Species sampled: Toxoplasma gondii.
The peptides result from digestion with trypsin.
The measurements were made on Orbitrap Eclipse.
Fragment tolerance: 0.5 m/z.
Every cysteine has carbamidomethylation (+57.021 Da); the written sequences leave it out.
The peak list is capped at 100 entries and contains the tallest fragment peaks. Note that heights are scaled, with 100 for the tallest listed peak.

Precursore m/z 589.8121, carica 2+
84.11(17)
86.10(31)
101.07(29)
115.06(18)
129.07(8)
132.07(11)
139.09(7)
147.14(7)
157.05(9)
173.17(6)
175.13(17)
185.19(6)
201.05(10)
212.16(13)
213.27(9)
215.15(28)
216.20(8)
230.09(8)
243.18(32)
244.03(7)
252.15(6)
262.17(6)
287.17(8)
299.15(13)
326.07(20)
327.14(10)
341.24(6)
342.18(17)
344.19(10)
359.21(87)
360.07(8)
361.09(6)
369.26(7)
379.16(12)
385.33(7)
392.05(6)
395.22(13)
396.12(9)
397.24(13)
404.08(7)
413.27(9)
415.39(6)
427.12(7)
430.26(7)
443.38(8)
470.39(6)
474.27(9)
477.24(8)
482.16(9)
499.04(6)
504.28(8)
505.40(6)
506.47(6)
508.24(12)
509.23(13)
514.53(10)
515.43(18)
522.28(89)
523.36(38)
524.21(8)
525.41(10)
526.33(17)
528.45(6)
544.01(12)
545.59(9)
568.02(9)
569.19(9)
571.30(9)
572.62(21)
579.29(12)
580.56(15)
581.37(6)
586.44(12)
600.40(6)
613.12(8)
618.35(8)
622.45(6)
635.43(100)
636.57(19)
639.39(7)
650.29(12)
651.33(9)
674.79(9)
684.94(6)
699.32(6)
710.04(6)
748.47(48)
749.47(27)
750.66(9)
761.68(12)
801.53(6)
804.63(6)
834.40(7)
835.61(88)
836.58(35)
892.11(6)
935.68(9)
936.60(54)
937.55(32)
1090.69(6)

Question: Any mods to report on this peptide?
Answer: Modifications to report: none.

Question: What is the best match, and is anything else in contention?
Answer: GGQTSLLYPSR [confident]

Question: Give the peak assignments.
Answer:
mz,ion
175.13,y1
262.17,y2
359.21,y3
522.28,y4
635.43,y5
748.47,y6
835.61,y7
936.60,y8
115.06,b2
243.18,b3
344.19,b4
157.05,y1-H2O
341.24,y3-H2O
342.18,y3-NH3
504.28,y4-H2O
618.35,y5-NH3
413.27,b5-H2O
526.33,b6-H2O
639.39,b7-H2O
215.15,a3
86.10,L/I immonium
360.07,y3 isotope
523.36,y4 isotope
636.57,y5 isotope
749.47,y6 isotope
836.58,y7 isotope
937.55,y8 isotope